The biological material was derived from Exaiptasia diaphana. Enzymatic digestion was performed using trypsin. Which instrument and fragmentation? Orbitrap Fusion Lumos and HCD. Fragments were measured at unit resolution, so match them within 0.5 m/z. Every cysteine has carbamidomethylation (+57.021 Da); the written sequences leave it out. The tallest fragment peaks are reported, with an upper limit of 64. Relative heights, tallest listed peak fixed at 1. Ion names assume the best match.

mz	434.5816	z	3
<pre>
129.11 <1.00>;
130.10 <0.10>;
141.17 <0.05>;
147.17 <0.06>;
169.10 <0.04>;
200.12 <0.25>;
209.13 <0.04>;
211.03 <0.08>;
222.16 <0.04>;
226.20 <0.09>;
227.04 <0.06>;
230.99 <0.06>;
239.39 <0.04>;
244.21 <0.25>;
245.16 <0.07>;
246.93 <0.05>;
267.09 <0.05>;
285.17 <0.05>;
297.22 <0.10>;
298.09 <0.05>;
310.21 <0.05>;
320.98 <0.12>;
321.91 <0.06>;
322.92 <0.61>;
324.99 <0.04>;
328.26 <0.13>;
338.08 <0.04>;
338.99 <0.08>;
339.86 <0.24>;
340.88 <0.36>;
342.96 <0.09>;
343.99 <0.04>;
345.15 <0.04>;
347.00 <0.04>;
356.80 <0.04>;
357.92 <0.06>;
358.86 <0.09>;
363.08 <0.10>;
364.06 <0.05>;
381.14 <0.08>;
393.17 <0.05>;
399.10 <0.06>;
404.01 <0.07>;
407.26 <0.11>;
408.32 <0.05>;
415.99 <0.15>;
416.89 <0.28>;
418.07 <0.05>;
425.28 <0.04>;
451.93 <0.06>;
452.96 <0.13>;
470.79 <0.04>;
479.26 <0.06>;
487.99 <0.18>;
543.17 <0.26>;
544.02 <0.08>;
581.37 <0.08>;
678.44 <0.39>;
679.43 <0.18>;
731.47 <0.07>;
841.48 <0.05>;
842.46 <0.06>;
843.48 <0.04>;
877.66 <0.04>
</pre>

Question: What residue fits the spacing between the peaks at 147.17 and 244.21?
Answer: It works out to 97.04, which fits proline (P) (residue mass 97.05).

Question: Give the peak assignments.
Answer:
ion	m/z
y1-H2O	129.11
y6	678.44
b2	200.12
y2	244.21
y6^2	339.86
y6 M+1	679.43
y9^2	487.99
b3	328.26
b4-H2O	407.26
y2-H2O	226.20
y5	581.37
y1	147.17
b3-H2O	310.21
b4	425.28
y8	877.66

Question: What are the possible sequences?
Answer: {"AKQPAKPAEHPK": 0.99}

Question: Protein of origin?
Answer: H15 domain-containing protein (A0A913Y1C2), residues 9 to 20 (not unique: other genes encoding it, 1).